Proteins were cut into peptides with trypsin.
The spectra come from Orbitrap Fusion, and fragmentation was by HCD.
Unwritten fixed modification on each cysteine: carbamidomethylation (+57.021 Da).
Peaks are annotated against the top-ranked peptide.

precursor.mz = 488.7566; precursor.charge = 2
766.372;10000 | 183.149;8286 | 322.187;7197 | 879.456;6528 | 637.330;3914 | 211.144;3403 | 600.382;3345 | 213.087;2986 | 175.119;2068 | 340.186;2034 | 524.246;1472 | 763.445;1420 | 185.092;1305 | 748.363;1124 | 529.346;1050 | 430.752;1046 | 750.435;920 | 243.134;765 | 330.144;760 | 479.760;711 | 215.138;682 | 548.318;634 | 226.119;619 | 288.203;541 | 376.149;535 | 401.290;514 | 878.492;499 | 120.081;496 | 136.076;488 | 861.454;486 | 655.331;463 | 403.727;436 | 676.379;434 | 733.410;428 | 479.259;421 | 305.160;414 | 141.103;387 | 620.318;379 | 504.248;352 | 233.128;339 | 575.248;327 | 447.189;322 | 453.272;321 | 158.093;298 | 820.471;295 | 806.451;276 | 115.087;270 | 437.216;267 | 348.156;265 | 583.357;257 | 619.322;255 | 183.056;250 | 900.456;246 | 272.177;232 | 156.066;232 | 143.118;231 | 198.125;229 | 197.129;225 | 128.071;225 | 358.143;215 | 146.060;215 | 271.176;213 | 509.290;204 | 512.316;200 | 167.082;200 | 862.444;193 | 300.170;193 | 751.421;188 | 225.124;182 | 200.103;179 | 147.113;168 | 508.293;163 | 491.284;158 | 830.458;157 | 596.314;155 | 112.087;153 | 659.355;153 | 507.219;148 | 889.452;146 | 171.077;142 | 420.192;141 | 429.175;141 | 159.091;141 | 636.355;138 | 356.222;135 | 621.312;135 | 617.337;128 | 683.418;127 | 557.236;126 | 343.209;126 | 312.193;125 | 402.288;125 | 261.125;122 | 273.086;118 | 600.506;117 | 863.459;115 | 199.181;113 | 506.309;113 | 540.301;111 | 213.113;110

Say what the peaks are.
175.119 is y1, 322.187 is y2, 437.216 is y3, 524.246 is y4, 637.330 is y5, 766.372 is y6, 879.456 is y7, 211.144 is b2, 340.186 is b3, 453.272 is b4, 540.301 is b5, 655.331 is b6, 158.093 is y1-NH3, 305.160 is y2-NH3, 420.192 is y3-NH3, 507.219 is y4-NH3, 619.322 is y5-H2O, 748.363 is y6-H2O, 183.149 is a2, 312.193 is a3, 215.138 is internal-LE-CO, 225.124 is internal-LE-H2O, 243.134 is internal-LE, 112.087 is R-NH3 immonium, 120.081 is F immonium

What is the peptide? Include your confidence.
PLELSDFR, probability 99%

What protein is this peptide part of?
Lamina-associated polypeptide 2, isoform beta (Tmpo, Q62733), residues 373 to 380.